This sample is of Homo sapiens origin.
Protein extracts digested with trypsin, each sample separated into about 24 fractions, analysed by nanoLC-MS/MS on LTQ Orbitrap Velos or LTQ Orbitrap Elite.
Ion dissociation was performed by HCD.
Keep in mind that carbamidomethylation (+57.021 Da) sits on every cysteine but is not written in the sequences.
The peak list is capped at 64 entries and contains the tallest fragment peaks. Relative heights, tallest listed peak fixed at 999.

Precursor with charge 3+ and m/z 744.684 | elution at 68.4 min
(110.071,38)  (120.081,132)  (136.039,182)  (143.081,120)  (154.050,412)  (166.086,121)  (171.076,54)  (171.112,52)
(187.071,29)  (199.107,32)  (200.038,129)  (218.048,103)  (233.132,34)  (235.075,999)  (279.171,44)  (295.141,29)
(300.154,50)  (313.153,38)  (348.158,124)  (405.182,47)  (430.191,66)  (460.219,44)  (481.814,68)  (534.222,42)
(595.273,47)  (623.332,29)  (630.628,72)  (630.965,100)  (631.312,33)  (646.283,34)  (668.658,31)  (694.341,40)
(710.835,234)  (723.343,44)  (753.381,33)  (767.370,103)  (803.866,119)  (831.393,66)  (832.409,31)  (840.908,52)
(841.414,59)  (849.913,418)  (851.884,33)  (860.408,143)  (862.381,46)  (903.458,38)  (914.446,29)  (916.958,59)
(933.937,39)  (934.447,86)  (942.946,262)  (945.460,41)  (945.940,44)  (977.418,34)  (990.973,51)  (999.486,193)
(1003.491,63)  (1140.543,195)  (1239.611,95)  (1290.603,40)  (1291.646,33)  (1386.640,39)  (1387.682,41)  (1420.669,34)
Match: SM[Oxidation]IGEPTNFVHTAHVGSGDLF
Probability: 99%
Other contenders: none close
Modified residues: oxidation on M2
Elemental formula: C98H146N26O32S
Calculated monoisotopic mass: 2231.0317 Da
Matched intensity: 56%
Bond coverage: 12 of 20
Taxon: Homo sapiens
Precursor neutral mass: 2231.030 Da
Ion assignments: b(2) 235.075, y(16)^2+ 849.913, y(18)^2+ 942.946, y(11) 1140.543, y(19)^2+ 999.486, immonium F 120.081, b(3) 348.158, y(1) 166.086, y(12) 1239.611, y(8) 831.393, y(10) 1003.491, y(16)-H2O^2+ iso1 841.414, b(2)-CH4SO 171.076, y(16)-H2O^2+ 840.908, internal IG 171.112, y(19)-NH3^2+ 990.973, internal IGE 300.154, y(6) 595.273, b(4) 405.182, y(2) 279.171, internal PTNF 460.219, b(5) 534.222, y(7) 694.341, y(18)-H2O^2+ 933.937, internal PTN 313.153, immonium H 110.071, internal PT 199.107, y(17)^2+ 914.446, internal PTN-H2O 295.141, internal GE 187.071